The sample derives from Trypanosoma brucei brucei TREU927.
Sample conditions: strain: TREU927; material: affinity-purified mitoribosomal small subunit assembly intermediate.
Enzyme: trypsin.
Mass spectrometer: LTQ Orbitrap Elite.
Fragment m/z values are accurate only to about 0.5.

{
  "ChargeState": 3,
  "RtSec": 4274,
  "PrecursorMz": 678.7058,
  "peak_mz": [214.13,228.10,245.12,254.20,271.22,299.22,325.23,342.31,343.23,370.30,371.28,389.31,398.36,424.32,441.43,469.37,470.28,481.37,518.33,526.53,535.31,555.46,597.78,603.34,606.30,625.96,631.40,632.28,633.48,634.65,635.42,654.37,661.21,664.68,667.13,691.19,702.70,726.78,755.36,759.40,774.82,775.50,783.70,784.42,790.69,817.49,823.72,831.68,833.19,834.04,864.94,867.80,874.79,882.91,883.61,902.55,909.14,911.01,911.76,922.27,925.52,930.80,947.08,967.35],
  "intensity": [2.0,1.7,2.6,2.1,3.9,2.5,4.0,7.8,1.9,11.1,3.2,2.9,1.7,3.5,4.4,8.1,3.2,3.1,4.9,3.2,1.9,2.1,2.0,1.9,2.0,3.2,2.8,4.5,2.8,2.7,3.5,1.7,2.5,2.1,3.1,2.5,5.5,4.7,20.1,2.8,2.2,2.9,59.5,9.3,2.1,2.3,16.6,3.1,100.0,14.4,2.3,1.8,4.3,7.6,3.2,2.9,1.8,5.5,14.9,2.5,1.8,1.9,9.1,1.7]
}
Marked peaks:
y3: 389.31
y4: 518.33
y7: 831.68
y14++: 755.36
y15++: 783.70
y16++: 833.19
b3: 214.13
b5: 370.30
b6: 469.37
b18++: 823.72
b6 isotope: 470.28
Candidate: AAAGVVGGAIVHAEEALETLR
Assignment confidence: 0.99
Not ruled out: nothing close
PTMs: none
Theoretical neutral mass: 2033.0906 Da
Error: +2.5 ppm
Matched intensity: 54%
Bonds covered: 7 of 20
Protein match: Uncharacterized protein (Tb09.211.0950, Q38E61)
Residues: 894-914
Taxon: Trypanosoma brucei